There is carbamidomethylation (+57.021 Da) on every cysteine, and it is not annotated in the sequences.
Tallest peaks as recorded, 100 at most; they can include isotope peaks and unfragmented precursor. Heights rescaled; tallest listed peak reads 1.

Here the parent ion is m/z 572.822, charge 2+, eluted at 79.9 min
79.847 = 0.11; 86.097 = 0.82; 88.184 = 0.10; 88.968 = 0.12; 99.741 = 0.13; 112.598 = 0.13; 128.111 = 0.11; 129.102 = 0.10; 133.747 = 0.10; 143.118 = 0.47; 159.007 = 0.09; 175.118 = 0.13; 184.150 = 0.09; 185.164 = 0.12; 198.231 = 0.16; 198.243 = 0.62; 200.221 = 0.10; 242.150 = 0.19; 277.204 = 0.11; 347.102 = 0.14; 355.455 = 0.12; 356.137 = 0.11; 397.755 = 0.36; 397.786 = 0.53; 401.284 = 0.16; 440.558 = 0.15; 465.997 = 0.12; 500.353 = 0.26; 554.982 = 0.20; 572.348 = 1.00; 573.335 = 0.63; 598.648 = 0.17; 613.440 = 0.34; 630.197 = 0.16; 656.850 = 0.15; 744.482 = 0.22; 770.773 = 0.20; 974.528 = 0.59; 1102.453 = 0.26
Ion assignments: 175.12 y(1) +R | 401.28 y(3) +LL | 500.35 y(4) +V | 613.44 y(5) +L | 744.48 y(6) +M | 974.53 y(8) +DD | 143.12 a(2) | 86.10 imm. L/I
Sequences that fit:
1. GLDDMLVLLR | 99%
Modified residues: none | Formula: C50H89N13O15S | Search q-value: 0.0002 | From protein: T-complex protein 1 subunit gamma (A0A3Q0KEY1) | Position in protein: 129-138 | Organism: Schistosoma mansoni

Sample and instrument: The sample under study is from Schistosoma mansoni. Experimental condition: material: esophageal fragment of adult worm; time: adult, 45 days after mouse infection. Enzymatic digestion was performed using trypsin. The spectra were recorded on Q Exactive HF.